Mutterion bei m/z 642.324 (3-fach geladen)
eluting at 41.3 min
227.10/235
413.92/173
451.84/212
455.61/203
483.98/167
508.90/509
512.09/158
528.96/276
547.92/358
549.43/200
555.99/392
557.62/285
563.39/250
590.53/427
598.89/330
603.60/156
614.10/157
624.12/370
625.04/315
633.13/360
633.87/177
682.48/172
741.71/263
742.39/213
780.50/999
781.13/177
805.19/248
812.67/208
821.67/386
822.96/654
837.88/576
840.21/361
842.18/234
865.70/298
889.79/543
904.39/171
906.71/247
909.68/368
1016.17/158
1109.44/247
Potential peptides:
- MMATGIAGIGLATDSMSAVK [60%]
Marked peaks:
- y9, 909.68
- y10(2+), 512.09
- b11(2+), 508.90
- b17(2+), 805.19
- b18(2+), 840.21
- b19(2+), 889.79

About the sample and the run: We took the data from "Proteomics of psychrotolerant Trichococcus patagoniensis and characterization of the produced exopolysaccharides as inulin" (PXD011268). The origin of the sample is Trichococcus patagoniensis. Cells lysed by French press; 40 µg protein run briefly on SDS gel, Coomassie stained, reduced and carbamidomethylated, cut into 4 slices, in-gel trypsin digestion; nanoLC–LTQ-Orbitrap XL MS/MS. Conditions of this sample: strain: DSM 18806T; material: cells; treatment: growth at 30 °C; extract: French press lysate, in-gel tryptic digest; fraction: gel slice a. Digestion: trypsin. Tandem mass spectra were obtained by CID. The fragment scans are low resolution (about ±0.5 m/z).